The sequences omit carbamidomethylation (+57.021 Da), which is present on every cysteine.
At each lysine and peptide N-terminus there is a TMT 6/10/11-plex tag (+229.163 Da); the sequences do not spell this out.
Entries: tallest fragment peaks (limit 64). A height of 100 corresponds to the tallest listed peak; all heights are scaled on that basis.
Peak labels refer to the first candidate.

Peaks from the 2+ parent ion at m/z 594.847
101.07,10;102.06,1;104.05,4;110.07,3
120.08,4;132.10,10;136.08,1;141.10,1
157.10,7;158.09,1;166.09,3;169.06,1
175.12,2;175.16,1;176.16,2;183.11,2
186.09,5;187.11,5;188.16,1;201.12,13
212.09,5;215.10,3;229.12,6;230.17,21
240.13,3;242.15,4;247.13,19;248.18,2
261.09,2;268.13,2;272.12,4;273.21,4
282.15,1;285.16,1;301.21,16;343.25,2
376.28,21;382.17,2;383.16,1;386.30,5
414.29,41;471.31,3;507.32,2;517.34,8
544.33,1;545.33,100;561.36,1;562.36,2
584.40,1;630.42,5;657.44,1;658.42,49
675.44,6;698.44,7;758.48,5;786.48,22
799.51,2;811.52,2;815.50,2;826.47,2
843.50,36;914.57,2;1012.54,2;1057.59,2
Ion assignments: [(132.10, "y1"), (247.13, "y2"), (301.21, "b1"), (414.29, "b2"), (545.33, "b3"), (658.42, "b4"), (786.48, "b5"), (843.50, "b6"), (1057.59, "b8"), (229.12, "y2-H2O"), (826.47, "b6-NH3"), (273.21, "a1"), (386.30, "a2"), (517.34, "a3"), (630.42, "a4"), (758.48, "a5"), (815.50, "a6"), (157.10, "internal GV"), (158.09, "internal QG-CO"), (186.09, "internal QG"), (187.11, "internal VD-CO"), (215.10, "internal VD"), (242.15, "internal LQ"), (272.12, "internal GVD"), (285.16, "internal QGV"), (101.07, "Q immonium"), (104.05, "M immonium"), (230.17, "cleaved tag")]
Leading candidate: ALMLQGVDL
Confidence in the match: almost certain
Modified residues: only the fixed ones | Calculated monoisotopic mass: 1187.6787 Da | Backbone bonds with an ion: 8 of 8 | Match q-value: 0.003 | From protein: 60 kDa heat shock protein, mitochondrial (HSPD1, P10809) | Measured neutral mass: 1187.679 Da | Termini: one end was not made by the enzyme | Order not fixed by the main ion series: none

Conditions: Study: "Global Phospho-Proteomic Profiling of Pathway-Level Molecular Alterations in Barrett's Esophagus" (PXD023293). Sample origin: Homo sapiens. Experimental condition: material: esophageal biopsy; multiplexed: Barrett's esophagus, paired adjacent normal and non-Barrett's control biopsies. Cleaved with trypsin. Instrument for these spectra: Q Exactive HF-X. Where isotope peaks gave a fragment's charge, it was converted to its singly charged m/z.